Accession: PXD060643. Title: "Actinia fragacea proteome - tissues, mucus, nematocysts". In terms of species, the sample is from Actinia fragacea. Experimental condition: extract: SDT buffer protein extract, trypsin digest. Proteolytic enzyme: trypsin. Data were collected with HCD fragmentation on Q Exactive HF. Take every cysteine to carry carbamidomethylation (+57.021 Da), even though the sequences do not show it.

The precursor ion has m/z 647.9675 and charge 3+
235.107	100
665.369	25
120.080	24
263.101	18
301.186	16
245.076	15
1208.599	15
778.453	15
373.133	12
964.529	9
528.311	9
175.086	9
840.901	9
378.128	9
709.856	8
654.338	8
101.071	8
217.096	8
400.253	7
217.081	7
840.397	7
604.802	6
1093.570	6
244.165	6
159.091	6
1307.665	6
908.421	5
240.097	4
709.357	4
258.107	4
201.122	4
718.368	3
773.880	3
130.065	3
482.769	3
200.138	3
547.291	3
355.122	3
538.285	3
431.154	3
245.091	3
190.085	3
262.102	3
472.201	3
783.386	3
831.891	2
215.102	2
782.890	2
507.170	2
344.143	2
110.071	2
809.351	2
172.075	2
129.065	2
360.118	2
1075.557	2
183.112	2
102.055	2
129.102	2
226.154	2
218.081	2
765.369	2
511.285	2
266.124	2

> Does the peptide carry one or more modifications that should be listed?
No, none.

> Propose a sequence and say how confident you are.
DFDEQVDEWLHQVGPK [0.99]

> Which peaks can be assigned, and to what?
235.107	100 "a2"
665.369	25 "y6"
120.080	24 "Imm-F"
263.101	18 "b2"
301.186	16 "y3"
245.076	15 "internal DE"
1208.599	15 "y10"
778.453	15 "y7"
373.133	12 "internal DEQ"
964.529	9 "y8"
528.311	9 "y5"
175.086	9 "?"
840.901	9 "y14++ isotope"
378.128	9 "b3"
709.856	8 "y12-NH3++"
654.338	8 "y11++"
101.071	8 "Imm-Q"
217.096	8 "?"
400.253	7 "y4"
217.081	7 "internal DE-CO"
840.397	7 "y14++"
604.802	6 "y10++"
1093.570	6 "y9"
244.165	6 "y2"
159.091	6 "Imm-W"
1307.665	6 "y11"
908.421	5 "?"
240.097	4 "internal EQ-H2O"
709.357	4 "y12-H2O++"
258.107	4 "internal EQ"
201.122	4 "?"
718.368	3 "y12++"
773.880	3 "y13-H2O++"
130.065	3 "?"
482.769	3 "y8++"
200.138	3 "?"
547.291	3 "y9++"
355.122	3 "internal DEQ-H2O"
538.285	3 "y9-H2O++"
431.154	3 "internal DEW"
245.091	3 "b2-H2O"
190.085	3 "?"
262.102	3 "?"
472.201	3 "internal DEQV"
783.386	3 "y13++ isotope"
831.891	2 "y14-NH3++"
215.102	2 "internal VD"
782.890	2 "y13++"
507.170	2 "b4"
344.143	2 "internal VDE"
110.071	2 "Imm-H"
809.351	2 "?"
172.075	2 "?"
129.065	2 "?"
360.118	2 "b3-H2O"
1075.557	2 "y9-H2O"
183.112	2 "?"
102.055	2 "Imm-E"
129.102	2 "y1-H2O"
226.154	2 "y2-H2O"
218.081	2 "?"
765.369	2 "?"
511.285	2 "y5-NH3"
266.124	2 "internal HQ"